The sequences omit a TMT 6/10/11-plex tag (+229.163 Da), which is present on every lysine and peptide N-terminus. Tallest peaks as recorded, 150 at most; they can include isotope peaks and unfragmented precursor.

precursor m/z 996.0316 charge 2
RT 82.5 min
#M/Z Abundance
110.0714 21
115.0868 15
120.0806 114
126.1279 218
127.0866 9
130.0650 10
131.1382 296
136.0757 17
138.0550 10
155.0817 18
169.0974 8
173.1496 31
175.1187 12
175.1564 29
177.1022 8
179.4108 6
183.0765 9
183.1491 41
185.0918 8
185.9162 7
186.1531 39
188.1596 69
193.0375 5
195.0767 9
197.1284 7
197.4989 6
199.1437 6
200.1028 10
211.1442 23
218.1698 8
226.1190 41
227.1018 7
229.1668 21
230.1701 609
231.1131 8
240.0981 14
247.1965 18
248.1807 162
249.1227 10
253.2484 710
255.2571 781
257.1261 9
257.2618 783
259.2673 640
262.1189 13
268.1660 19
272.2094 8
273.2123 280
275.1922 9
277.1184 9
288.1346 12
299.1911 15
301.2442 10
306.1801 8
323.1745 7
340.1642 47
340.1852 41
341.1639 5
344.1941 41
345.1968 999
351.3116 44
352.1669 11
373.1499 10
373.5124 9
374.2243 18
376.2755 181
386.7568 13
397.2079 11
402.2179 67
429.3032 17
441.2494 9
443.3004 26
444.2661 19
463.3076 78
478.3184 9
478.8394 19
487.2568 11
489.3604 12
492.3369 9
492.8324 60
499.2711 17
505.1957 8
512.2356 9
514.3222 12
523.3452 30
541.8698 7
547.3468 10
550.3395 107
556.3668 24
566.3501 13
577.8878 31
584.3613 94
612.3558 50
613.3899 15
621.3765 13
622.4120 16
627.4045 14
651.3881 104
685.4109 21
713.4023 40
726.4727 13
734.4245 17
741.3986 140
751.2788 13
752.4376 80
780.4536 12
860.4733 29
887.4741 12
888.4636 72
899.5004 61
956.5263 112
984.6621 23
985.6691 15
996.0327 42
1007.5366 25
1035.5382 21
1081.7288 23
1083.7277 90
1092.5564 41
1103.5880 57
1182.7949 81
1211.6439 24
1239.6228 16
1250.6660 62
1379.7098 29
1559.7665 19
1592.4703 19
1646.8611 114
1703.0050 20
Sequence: N[+0.9840]GPLEFFGFTTSSK
P(correct): 0.99
Elemental formula: C87[13C]8H141N17[15N]2O27
Calculated mass: 1990.0453 Da
Precursor error: +1.7 ppm
Bond coverage: 13 of 13
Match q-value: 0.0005
Precursor neutral mass: 1990.049 Da
Order not fixed by the main ion series: none
Annotated peaks: 120.0806 Imm-F | 126.1279 reporter ion | 131.1382 reporter ion | 230.1701 cleaved tag | 268.1660 GPL internal | 340.1852 PLE internal | 345.1968 b1 | 352.1669 FFG internal | 374.2243 a2 | 376.2755 y1 | 397.2079 GPLE internal | 402.2179 b2 | 463.3076 y2 | 487.2568 PLEF internal | 499.2711 b3 | 550.3395 y3 | 584.3613 a4 | 612.3558 b4 | 651.3881 y4 | 713.4023 a5 | 734.4245 y5-H2O | 741.3986 b5 | 752.4376 y5 | 860.4733 a6 | 888.4636 b6 | 899.5004 y6 | 956.5263 y7 | 996.0327 p^2 | 1007.5366 a7 | 1035.5382 b7 | 1092.5564 b8 | 1103.5880 y8 | 1239.6228 b9 | 1250.6660 y9 | 1379.7098 y10 | 1646.8611 y13

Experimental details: The sample comes from Lathyrus oleraceus subsp. oleraceus. Sample details: material: seed protein isolate. enzyme=trypsin. The mass spectrometer used for acquisition was Q Exactive.